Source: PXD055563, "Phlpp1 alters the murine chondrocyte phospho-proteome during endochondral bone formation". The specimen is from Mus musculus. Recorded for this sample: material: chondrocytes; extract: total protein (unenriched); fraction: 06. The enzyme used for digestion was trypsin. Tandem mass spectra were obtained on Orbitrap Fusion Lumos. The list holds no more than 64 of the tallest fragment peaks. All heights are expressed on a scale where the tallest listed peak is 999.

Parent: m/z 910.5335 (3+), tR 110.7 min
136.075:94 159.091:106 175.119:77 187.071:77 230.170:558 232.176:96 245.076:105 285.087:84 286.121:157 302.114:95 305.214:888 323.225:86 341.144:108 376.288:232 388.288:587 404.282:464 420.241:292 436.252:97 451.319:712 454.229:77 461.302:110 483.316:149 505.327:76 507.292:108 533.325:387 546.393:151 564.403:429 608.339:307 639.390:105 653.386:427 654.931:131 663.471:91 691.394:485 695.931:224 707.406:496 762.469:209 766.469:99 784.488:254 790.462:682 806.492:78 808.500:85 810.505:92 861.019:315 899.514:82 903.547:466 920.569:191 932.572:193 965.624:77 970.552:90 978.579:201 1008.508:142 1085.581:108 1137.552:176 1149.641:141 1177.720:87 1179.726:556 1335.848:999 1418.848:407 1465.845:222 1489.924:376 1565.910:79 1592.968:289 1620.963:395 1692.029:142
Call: (tmtpro)-DLK(tmtpro)PENLILDADGYLK(tmtpro)
Confidence: near certain, 99%
Mods: a TMTpro tag on the N-terminus, a TMTpro tag on K3 and a TMTpro tag on K16; Elemental formula: C106[13C]21H208N22[15N]6O36; Precursor error: -1.7 ppm; Matched intensity: 31%; Organism: Mus musculus; Measured neutral mass: 2728.579 Da
Matched peaks: 136.075 imm. Y | 305.214 intact tag | 341.144 int PEN | 420.241 b_1 | 451.319 y_1 | 454.229 int PENL | 483.316 b_3(2+) | 505.327 a_2 | 533.325 b_2 | 546.393 y_2-18 | 564.403 y_2 | 653.386 b_6(2+) | 766.469 b_8(2+) | 784.488 y_4 | 899.514 y_5 | 965.624 b_3 | 970.552 y_6 | 1085.581 y_7 | 1418.848 b_7